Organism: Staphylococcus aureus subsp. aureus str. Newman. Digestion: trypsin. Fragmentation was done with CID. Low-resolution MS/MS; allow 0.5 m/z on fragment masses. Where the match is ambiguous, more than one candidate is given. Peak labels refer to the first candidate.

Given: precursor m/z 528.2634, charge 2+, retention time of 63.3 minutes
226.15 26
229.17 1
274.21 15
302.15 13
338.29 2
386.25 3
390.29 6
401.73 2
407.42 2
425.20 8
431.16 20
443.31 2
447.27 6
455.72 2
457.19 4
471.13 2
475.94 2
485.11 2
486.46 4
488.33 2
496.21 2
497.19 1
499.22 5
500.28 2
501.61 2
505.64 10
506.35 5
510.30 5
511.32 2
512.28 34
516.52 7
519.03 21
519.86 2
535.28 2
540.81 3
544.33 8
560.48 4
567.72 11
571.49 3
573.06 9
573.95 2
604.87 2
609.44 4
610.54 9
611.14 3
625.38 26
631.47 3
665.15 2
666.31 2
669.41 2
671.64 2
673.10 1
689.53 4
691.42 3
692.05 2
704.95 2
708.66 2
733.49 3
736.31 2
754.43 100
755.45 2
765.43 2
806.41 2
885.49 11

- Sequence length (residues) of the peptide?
  The peptide is 8 residues long.

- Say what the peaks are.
  425.20	y3 +SYR
512.28	y4 +S
625.38	y5 +I
754.43	y6 +E
885.49	y7 +M
443.31	y7^2
302.15	b2 +(+57.02)-LM
431.16	b3 +E
544.33	b4 +I
631.47	b5 +S
274.21	a2
755.45	y6 M+1

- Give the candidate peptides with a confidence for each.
  (+57.02)-LMEISSYR - 0.85

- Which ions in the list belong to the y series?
  y3, y4, y5, y6 and y7.